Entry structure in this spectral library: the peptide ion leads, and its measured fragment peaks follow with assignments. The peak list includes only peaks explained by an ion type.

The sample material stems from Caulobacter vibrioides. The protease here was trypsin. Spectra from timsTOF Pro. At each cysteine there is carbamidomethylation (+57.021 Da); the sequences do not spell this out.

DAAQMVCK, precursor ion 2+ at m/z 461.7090
290.117=50 "y2-NH3+";
307.145=49 "y2+";
331.140=46 "internal AQM";
391.149=97 "internal MVC";
406.207=290 "y3+";
517.209=52 "b5+";
648.279=294 "y5-NH3+";
665.310=410 "y5+";
719.326=98 "y6-NH3+";
736.344=999 "y6+"
Certainty: 0.98

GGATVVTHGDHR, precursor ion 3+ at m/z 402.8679
310.114=126 "internal HGD";
311.147=250 "y5++";
312.175=514 "y2+";
341.176=99 "y9+++";
368.195=100 "b5-H2O+";
411.202=899 "y7++";
484.221=384 "y4+";
511.264=579 "y9++";
516.745=96 "b11++";
621.278=440 "y5+";
704.328=134 "y6-H2O+";
722.331=999 "y6+";
821.392=422 "y7+";
920.468=628 "y8+"
Certainty: 0.99

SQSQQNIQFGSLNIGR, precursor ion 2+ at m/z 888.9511
459.271=96 "y4+";
559.239=34 "b5+";
656.265=51 "b6-NH3+";
659.391=36 "y6+";
673.283=54 "b6+";
716.403=95 "y7+";
769.342=99 "b7-NH3+";
772.887=48 "y14-NH3++";
786.367=230 "b7+";
846.441=32 "y8-NH3+";
863.474=221 "y8+";
880.449=95 "prec-NH3++";
914.429=77 "b8+";
991.529=186 "y9+";
1104.621=43 "y10+";
1205.542=38 "b11+";
1218.653=185 "y11+";
1561.813=172 "y14+";
1776.894=999 "prec+"
Certainty: 0.99